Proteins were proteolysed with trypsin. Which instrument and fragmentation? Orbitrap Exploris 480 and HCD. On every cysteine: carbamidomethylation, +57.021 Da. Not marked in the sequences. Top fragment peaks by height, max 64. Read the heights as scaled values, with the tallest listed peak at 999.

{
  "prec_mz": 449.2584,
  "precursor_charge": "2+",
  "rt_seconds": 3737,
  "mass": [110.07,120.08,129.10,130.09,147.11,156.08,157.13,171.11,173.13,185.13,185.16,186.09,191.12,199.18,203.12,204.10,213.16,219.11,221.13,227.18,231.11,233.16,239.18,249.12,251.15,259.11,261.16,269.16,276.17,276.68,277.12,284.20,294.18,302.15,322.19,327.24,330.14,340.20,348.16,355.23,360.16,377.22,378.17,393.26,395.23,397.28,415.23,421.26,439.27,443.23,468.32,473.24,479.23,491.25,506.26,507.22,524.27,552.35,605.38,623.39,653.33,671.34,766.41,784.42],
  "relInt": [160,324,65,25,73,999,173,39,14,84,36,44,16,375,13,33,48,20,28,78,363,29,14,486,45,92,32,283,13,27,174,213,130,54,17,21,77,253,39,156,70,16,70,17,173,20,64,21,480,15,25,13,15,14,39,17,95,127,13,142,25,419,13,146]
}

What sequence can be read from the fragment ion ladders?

Precursor at m/z 449.2584 and 2+, hence neutral mass 896.502 Da.

From a start of water plus a proton (19.018), the y ions read from the C-terminal end:
y1 147.11: +128.09 = K
y2 294.18: +147.07 = F
y3 395.23: +101.05 = T
y4 524.27: +129.04 = E
y5 671.34: +147.07 = F
y6 784.42: +113.08 = L/I
Remaining mass between the last y ion and MH+: 113.09 = L/I

Peptide match LLFETFK; calc. mass 896.501 Da. The mass differences alone cannot distinguish L from I.

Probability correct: 99%
Peak annotations:
- y1, 147.11
- y2, 294.18
- y3, 395.23
- y4, 524.27
- y5, 671.34
- y6, 784.42
- b2, 227.18
- y1-H2O, 129.10
- y1-NH3, 130.09
- y2-H2O, 276.17
- y3-H2O, 377.22
- y4-H2O, 506.26
- y5-H2O, 653.33
- y6-H2O, 766.41
- a2, 199.18
- internal FET-H2O, 360.16
- internal FET, 378.17
- internal LFET, 491.25
- imm. F, 120.08